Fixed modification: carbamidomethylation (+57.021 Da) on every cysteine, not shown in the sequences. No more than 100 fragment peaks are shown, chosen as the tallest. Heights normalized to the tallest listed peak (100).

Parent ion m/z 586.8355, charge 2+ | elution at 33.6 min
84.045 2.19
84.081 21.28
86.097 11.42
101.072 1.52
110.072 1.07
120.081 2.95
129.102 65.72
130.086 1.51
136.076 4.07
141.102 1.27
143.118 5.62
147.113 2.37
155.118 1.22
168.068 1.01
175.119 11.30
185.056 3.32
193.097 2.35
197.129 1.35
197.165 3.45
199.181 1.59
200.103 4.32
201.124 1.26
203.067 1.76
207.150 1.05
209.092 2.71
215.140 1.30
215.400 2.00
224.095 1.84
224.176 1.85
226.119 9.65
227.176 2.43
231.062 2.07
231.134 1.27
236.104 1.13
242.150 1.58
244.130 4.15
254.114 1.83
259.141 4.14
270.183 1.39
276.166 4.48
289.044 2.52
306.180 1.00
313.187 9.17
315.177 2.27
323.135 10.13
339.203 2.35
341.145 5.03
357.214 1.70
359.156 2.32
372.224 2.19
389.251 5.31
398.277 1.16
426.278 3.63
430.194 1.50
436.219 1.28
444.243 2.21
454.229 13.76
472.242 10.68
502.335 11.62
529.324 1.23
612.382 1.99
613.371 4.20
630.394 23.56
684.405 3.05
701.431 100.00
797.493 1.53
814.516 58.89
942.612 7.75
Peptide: DDKLAQLITR [confident, 99%]
Modifications: none
Molecular formula: C50H89N15O17
Error: +0.3 ppm
Share of listed intensity explained: 70%
Bond coverage: 9 of 9
Neutral mass: 1171.656 Da
What each peak is: 701.431 y6, 814.516 y7, 630.394 y5, 84.081 imm K-NH3, 454.229 b4-H2O, 502.335 y4, 86.097 imm L/I, 175.119 y1, 472.242 b4, 313.187 int LAQ, 942.612 y8, 389.251 y3, 341.145 b3-H2O, 276.166 y2, 200.103 int AQ, 613.371 y5-NH3, 244.130 int DK, 259.141 y2-NH3, 684.405 y6-NH3, 227.176 int LI, 359.156 b3, 444.243 a4, 372.224 y3-NH3, 84.045 imm Q-NH3, 231.062 b2, 612.382 y5-H2O, 203.067 a2, 357.214 int DKL, 199.181 int LI-CO, 242.150 int QL, 797.493 y7-NH3, 101.072 imm Q, 197.129 int IT-H2O, 215.140 int IT, 529.324 y9^2

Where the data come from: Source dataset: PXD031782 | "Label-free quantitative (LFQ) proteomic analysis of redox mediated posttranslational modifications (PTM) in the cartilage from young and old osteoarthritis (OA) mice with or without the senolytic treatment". The sample derives from Mus musculus. The study asks whether intra-articular senolytic treatment (UBX0101, a p53/MDM2 interaction inhibitor) changes oxidative post-translational modifications (advanced glycation and lipoxidation end products) and protein abundance in knee joint cartilage of young and aged mice with surgically induced osteoarthritis. Young (10 week) and aged (19 month) male mice received anterior cruciate ligament transection and then vehicle or UBX0101 injections, and cartilage proteins were analysed by label-free proteomics. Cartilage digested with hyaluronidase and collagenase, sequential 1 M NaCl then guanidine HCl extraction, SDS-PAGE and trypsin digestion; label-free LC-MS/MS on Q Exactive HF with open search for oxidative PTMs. Experimental condition: strain: C57BL/6; material: knee joint cartilage; health: osteoarthritis (anterior cruciate ligament transection). Enzymatic digestion was performed using trypsin. MS/MS acquired on Q Exactive HF.